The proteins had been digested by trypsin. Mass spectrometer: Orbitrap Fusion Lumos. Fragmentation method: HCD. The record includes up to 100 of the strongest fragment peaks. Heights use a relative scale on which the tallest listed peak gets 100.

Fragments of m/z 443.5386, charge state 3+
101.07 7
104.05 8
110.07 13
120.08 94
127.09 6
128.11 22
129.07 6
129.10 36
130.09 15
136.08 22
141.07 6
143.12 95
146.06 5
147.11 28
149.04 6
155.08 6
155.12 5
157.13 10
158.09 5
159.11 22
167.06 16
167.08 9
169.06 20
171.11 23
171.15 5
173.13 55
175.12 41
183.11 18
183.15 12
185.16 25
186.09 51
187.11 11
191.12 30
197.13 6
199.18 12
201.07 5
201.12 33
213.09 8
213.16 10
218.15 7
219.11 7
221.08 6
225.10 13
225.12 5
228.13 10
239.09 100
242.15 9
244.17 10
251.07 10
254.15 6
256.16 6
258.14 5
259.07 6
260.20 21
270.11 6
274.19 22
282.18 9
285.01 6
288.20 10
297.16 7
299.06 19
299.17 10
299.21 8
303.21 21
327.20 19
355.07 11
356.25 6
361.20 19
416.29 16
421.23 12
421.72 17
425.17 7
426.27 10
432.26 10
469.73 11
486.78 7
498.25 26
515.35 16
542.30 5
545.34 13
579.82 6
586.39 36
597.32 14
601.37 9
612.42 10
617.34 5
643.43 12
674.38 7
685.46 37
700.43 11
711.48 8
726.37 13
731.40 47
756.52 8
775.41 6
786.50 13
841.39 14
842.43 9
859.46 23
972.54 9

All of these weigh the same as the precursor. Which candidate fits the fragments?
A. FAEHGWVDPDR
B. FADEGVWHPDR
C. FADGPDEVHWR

The answer is C. b and y ions that find a matching peak: 2 for A, 2 for B and 8 for C.

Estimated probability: 99%
Labelled peaks: 110.07 imm(H); 120.08 imm(F); 158.09 y1-NH3; 175.12 y1; 191.12 a2; 219.11 b2; 361.20 y2; 469.73 y7++; 498.25 y3; 597.32 y4; 726.37 y5; 841.39 y6